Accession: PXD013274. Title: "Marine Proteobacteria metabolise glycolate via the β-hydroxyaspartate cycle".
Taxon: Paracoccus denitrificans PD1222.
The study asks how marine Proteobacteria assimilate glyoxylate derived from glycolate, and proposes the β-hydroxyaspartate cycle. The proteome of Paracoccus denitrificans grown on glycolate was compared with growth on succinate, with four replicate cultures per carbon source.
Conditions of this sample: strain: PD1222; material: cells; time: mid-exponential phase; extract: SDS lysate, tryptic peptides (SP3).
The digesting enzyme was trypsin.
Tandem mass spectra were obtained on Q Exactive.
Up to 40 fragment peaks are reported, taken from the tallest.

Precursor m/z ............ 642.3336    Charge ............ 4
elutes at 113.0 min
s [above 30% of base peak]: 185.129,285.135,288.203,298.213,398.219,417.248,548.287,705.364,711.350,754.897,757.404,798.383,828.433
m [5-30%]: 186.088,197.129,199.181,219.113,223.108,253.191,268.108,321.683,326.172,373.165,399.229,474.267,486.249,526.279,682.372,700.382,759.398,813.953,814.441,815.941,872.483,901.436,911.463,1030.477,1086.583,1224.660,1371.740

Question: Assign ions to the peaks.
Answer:
b2+	285.135
y2+	288.203
b3+	398.219
y3+	417.248
b4+	526.279
y4+	548.287
b12++	705.364
y5+	711.350
b13++	754.897
y6+	798.383
b14++	828.433
y7+	911.463

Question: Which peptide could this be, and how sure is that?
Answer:
1. FHIQTSLERPEAVFLSYMELR | confident

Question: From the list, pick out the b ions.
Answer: b2, b3, b4, b12, b13 and b14.